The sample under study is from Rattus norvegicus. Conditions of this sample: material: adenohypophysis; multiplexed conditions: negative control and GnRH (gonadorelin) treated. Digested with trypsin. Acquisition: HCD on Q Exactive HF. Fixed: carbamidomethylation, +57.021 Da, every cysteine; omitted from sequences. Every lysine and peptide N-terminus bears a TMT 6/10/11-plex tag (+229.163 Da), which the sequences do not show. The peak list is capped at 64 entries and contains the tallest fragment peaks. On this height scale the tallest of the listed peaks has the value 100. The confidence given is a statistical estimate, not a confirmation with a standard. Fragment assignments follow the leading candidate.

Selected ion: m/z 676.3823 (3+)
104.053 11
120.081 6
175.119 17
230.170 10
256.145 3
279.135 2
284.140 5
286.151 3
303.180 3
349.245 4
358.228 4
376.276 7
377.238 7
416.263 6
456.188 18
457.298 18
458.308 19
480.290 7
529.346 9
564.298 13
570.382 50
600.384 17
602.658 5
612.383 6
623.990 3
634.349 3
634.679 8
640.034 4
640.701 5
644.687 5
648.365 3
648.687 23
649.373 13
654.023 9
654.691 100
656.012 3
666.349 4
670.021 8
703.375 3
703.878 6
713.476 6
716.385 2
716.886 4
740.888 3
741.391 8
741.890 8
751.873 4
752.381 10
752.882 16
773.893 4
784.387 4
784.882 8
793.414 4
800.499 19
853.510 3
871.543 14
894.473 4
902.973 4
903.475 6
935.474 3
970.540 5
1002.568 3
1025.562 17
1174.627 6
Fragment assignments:
* 570.382 = b3
* 800.499 = y7
* 456.188 = PWGD internal
* 457.298 = b2
* 1025.562 = b7
* 175.119 = y1
* 600.384 = y5
* 871.543 = y8
* 104.053 = immonium M
* 230.170 = whole tag
* 529.346 = y4
* 416.263 = y3
* 1174.627 = y11
* 358.228 = b1
* 303.180 = y2
* 853.510 = b5
* 286.151 = y2-NH3
Putative peptide: QVIPWGDMASLALLQR (firm)
Mods: only the fixed ones
Formula: C89[13C]4H152N23[15N]O24S
Precursor error: +0.7 ppm
Matched intensity: 37%
Bonds covered: 12 of 15
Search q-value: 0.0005
Observed mass: 2026.125 Da